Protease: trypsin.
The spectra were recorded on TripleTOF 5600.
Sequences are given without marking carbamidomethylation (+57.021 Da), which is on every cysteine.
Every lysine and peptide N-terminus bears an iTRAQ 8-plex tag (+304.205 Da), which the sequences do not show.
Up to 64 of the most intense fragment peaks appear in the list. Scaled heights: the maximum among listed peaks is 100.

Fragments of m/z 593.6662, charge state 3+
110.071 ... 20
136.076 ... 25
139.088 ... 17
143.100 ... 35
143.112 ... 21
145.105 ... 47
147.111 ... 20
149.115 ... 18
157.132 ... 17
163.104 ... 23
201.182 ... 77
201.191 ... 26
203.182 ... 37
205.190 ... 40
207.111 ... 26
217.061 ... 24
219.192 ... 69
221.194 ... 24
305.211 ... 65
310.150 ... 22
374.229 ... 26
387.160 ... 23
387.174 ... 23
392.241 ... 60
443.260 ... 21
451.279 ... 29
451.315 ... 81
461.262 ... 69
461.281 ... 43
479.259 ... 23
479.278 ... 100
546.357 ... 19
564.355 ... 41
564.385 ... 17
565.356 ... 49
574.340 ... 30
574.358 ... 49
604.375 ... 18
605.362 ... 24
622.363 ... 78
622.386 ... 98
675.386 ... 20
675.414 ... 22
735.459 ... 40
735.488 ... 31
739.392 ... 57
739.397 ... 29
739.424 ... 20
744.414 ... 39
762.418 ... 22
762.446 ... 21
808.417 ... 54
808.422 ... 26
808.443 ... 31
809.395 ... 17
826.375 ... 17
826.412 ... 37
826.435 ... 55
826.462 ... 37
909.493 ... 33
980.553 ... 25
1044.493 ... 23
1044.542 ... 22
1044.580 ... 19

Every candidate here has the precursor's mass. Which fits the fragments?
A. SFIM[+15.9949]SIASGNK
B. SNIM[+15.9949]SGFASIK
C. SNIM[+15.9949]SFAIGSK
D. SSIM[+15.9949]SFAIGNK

Answer: D
Matched fragment ions of the b and y series: 5 for A, 2 for B, 2 for C and 9 for D.

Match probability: 99%
Peaks accounted for:
305.211 → intact tag
392.241 → b1
451.279 → a2
451.315 → y1
461.262 → b2-H2O
479.278 → b2
564.355 → a3
565.356 → y2
574.358 → b3-H2O
604.375 → y3-H2O
605.362 → y3-NH3
622.386 → y3
735.459 → y4
739.397 → b4
808.417 → b5-H2O
826.435 → b5
909.493 → b6-CH4SO
1044.542 → b7